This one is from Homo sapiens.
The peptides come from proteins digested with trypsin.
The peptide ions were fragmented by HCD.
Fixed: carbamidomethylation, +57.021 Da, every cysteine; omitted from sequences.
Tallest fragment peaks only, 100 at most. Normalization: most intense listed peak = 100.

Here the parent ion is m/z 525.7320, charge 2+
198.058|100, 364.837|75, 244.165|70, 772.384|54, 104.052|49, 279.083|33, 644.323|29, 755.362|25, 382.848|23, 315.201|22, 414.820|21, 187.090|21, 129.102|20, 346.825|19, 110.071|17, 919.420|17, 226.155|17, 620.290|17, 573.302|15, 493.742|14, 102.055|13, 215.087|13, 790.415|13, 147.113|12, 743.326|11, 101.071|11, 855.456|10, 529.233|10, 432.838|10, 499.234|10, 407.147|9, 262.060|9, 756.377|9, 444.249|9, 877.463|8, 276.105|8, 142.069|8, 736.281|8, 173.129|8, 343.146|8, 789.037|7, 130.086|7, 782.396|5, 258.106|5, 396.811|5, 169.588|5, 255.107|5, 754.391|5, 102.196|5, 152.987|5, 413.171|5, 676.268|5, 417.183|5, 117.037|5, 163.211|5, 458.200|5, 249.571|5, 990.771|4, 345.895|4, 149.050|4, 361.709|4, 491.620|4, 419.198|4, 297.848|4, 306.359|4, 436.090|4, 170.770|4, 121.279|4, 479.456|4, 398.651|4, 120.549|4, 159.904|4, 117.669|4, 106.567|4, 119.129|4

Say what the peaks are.
* 147.113 = y1
* 244.165 = y2
* 315.201 = y3
* 444.249 = y4
* 644.323 = y6
* 772.384 = y7
* 919.420 = y8
* 279.083 = b2
* 407.147 = b3
* 129.102 = y1-H2O
* 130.086 = y1-NH3
* 226.155 = y2-H2O
* 755.362 = y7-NH3
* 215.087 = b2-CH4SO
* 343.146 = b3-CH4SO
* 101.071 = immonium Q
* 102.055 = immonium E
* 104.052 = immonium M

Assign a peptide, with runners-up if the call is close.
MM[+15.9949]QAEEAPK [fairly high]; M[+15.9949]MQAEEAPK [very low]
Too few site-determining ions to place the modification firmly.

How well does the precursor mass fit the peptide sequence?
Referenced to the computed m/z of 525.7334, the error is -2.6 ppm.